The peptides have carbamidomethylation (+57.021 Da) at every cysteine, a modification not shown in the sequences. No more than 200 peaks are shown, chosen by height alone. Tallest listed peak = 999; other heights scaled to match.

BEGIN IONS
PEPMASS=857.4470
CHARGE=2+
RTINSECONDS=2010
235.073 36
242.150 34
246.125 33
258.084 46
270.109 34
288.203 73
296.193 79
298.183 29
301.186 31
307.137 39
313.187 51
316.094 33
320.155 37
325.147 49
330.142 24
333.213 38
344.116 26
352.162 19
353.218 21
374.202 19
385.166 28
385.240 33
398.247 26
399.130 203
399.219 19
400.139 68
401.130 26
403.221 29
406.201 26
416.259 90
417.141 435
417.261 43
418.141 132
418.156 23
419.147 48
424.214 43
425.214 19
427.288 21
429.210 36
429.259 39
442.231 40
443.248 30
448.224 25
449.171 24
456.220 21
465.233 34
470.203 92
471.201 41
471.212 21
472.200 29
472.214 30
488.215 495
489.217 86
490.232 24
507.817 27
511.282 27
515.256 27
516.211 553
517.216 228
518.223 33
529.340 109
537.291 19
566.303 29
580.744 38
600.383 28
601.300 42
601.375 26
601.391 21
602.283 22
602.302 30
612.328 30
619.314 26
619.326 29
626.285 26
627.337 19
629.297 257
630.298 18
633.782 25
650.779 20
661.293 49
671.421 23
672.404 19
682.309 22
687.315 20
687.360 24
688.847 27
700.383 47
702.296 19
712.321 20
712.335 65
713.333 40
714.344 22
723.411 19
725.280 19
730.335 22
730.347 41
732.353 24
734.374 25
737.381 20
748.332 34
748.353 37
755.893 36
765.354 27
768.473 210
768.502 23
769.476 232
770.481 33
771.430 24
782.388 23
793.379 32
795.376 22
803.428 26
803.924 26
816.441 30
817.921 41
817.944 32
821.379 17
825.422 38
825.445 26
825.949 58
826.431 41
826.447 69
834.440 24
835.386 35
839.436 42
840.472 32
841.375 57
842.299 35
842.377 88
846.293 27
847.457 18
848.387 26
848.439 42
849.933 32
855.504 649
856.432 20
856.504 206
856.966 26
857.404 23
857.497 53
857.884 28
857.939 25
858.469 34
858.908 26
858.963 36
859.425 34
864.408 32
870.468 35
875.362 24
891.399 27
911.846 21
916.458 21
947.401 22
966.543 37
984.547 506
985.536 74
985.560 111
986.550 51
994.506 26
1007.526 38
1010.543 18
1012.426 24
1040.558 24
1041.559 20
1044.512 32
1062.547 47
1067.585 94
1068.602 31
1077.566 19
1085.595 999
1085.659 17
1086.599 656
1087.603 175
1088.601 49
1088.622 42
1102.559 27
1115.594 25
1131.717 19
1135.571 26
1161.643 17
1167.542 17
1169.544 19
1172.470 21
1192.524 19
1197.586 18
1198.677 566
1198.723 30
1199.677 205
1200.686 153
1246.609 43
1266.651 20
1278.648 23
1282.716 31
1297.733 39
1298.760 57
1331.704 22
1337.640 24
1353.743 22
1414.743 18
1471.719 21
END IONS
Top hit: [Glu->pyro-Glu]-EASM[Oxidation]VITESPAALQLR - likely, 75%
Precursor neutral mass: 1712.879 Da
Annotation:
| m/z | ion |
|---|---|
| 1085.595 | y10 |
| 1086.599 | y10 iso1 |
| 855.504 | y8 |
| 1198.677 | y11 |
| 516.211 | b5 |
| 984.547 | y9 |
| 488.215 | a5 |
| 417.141 | b4 |
| 629.297 | b6 |
| 517.216 | b5 iso1 |
| 768.473 | y7 |
| 856.504 | y8 iso1 |
| 1199.677 | y11 iso1 |
| 399.130 | b4-18 |
| 1087.603 | y10 iso2 |
| 1200.686 | y11 iso2 |
| 418.141 | b4 iso1 |
| 529.340 | y4 |
| 1067.585 | y10-18 |
| 416.259 | y3 |
| 489.217 | a5 iso1 |
| 288.203 | y2 |
| 712.335 | b7-18 |
| 841.375 | b8-18 |
| 313.187 | internal ALQ |
| 1088.601 | y10 iso3 |
| 419.147 | b4 iso2 |
| 417.261 | y3 iso1 |
| 601.300 | a6 |
| 848.439 | prec-18^2 |
| 730.347 | b7 |
| 713.333 | b7-18 iso1 |
| 1297.733 | y12 |
| 966.543 | y9-18 |
| 235.073 | internal SM[Oxidation] |
| 242.150 | internal LQ |
| 270.109 | b3 |
| 518.223 | b5 iso2 |
| 443.248 | internal VITE |
| 600.383 | y5 |
| 825.445 | prec-64^2 |
| 671.421 | y6 |
| 353.218 | internal PAAL |
| 601.391 | y5 iso1 |
| 630.298 | b6 iso1 |
| 1167.542 | b12-18 |

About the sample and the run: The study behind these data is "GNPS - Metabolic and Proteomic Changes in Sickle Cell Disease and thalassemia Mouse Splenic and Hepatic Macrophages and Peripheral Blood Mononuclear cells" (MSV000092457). Species: Mus musculus. Recorded for this sample: material: spleen macrophages; health: beta-thalassemia; genotype: Hbbth3/+ (heterozygous beta1/beta2 globin deletion). Enzyme: trypsin. Data acquired on timsTOF Pro 2.